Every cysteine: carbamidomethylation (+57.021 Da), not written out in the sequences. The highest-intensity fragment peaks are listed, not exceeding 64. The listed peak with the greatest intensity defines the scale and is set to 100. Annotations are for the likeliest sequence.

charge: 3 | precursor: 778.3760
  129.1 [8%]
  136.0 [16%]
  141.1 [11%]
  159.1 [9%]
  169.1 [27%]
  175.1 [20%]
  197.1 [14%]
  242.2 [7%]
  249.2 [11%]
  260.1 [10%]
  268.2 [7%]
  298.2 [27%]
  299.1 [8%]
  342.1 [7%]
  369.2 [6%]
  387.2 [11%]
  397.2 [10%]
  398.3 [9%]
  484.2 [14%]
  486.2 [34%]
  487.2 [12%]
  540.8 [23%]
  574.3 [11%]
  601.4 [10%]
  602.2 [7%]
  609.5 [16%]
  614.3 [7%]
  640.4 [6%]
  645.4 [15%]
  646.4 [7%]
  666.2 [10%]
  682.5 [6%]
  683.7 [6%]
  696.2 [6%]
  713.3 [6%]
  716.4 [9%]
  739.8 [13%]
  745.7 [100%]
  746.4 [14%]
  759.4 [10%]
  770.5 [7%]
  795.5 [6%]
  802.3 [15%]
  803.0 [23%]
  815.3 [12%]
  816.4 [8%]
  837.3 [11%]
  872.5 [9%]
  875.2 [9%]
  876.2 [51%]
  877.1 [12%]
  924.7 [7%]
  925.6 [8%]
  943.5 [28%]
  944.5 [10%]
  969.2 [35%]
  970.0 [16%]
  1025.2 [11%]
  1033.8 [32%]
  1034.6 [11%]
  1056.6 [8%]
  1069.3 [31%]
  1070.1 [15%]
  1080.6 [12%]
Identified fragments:
  745.7 y18 3+
  876.2 y14 2+
  969.2 y15 2+
  486.2 y4
  1033.8 y16 2+
  1069.3 y17 2+
  943.5 y8
  169.1 a2
  540.8 y9 2+
  175.1 y1
  609.5 y10 2+
  802.3 y13 2+
  197.1 b2
  815.3 y7
  487.2 y4 M+1
  387.2 y3
  397.2 b4
  944.5 y8 M+1
  601.4 y5
  716.4 y6
  159.1 imm(W)
  816.4 y7 M+1
  924.7 b15 2+
  268.2 b3
  696.2 b11 2+
Candidates:
#1 VPAEWFSWLHHQVDDVPDR [very strong]
Modified residues: none
Molecular formula: C108H149N29O30
Precursor mass error: +1.6 ppm
Intensity explained: 57%
Backbone bonds with an ion: 15 of 18
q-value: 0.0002

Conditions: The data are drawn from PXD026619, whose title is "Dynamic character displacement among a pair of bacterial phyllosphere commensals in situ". The study covers Rhizobium sp. Leaf68 and Sphingomonas sp. Leaf257. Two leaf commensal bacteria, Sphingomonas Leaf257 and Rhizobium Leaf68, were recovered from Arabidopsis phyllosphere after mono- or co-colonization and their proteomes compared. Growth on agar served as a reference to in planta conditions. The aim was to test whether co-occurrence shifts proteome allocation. The proteins were cleaved with trypsin. Data were collected with HCD fragmentation on Orbitrap Fusion. Fragment tolerance: 0.5 m/z.